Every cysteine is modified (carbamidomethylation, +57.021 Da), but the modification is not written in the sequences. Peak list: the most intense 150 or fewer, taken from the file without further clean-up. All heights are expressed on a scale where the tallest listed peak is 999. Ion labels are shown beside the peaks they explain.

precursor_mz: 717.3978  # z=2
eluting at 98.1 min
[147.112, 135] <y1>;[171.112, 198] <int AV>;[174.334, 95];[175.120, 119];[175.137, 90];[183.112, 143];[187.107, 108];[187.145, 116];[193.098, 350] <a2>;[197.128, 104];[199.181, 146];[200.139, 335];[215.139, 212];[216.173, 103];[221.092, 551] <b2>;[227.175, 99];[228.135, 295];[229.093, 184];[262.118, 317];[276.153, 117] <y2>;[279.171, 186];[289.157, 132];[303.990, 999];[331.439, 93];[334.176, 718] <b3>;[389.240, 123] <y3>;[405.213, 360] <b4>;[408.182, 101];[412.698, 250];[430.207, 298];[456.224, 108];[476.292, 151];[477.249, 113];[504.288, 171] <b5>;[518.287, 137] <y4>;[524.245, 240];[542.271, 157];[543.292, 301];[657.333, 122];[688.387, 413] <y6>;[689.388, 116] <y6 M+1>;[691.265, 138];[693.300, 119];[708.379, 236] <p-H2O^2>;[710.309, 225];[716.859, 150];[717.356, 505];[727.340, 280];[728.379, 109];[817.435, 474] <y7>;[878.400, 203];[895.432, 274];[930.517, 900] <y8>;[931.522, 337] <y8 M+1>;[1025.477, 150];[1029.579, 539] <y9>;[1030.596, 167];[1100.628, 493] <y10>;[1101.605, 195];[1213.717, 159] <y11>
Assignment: GYLAVLEGLEIEK - firm, 99%
Modified residues: none
Chemical formula: C66H108N14O21
Monoisotopic mass: 1432.7813 Da
Intensity explained: 44%
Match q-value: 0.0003
Protein: Uncharacterized protein map1ab isoform X1 (map1ab, A0AC58IY35)
Species: Danio rerio
Measured neutral mass: 1432.781 Da

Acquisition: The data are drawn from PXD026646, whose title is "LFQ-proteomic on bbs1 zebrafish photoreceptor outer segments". Organism: Danio rerio. Recorded for this sample: material: photoreceptor outer segments (retina); genotype: wild type sibling; time: adult, 5 months; extract: sucrose gradient enriched outer segments. The enzyme used for digestion was trypsin. Fragmentation by HCD; spectra measured on Q Exactive HF.